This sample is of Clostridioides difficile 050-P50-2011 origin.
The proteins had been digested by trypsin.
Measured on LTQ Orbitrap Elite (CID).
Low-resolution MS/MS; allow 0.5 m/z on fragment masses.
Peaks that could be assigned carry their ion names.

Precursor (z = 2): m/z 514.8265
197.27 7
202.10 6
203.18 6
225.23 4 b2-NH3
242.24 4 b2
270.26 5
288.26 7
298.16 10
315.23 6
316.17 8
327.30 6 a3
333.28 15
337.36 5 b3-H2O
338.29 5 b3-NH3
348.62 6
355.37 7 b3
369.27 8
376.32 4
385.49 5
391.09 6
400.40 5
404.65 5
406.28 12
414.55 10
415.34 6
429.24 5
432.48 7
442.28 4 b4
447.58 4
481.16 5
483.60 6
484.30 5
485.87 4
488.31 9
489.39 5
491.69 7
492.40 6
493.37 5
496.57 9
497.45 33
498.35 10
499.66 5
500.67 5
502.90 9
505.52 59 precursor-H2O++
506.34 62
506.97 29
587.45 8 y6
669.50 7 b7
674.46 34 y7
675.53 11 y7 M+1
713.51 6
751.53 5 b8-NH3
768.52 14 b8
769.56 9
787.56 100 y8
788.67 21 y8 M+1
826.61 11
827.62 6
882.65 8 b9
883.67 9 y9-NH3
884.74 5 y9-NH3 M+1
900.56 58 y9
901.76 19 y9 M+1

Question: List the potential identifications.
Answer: KILSGGIVNK [99%]